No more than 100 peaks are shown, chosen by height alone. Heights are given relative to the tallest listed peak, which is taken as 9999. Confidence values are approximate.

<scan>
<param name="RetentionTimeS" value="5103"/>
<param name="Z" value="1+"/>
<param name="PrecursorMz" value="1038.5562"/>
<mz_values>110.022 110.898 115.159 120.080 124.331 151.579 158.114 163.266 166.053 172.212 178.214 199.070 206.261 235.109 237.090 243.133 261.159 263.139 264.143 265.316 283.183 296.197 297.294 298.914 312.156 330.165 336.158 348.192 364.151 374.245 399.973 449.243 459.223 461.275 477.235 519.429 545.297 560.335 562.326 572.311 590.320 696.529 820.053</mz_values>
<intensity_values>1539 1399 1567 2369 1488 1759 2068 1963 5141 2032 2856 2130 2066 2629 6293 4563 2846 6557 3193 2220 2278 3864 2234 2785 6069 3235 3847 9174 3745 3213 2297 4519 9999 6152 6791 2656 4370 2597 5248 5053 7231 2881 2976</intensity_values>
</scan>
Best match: LESFLIVAM(ox)
Reliability: 0.50
Next best: LESFLLVAM(ox) (0.50)
Measured neutral mass: 1037.549 Da
Labelled peaks, taking the likeliest candidate: 459.223 b(4)-H2O, 348.192 int. SFL, 590.320 b(5), 477.235 b(4), 237.090 y(2), 461.275 int. SFLI, 562.326 y(5), 166.053 y(1), 572.311 b(5)-H2O, 243.133 b(2), 449.243 y(4), 336.158 y(3), 364.151 int. ESF, 330.165 b(3), 374.245 int. FLI, 261.159 int. FL, 235.109 int. SF, 120.080 imm F

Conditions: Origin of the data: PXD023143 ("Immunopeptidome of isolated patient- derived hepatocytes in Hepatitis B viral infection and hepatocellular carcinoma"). Derived from Homo sapiens. Sample conditions: extract: HLA-I bound peptides (immunoprecipitation). The workflow contained no protease digestion step. Note that the data were acquired on Orbitrap Fusion Lumos with HCD fragmentation.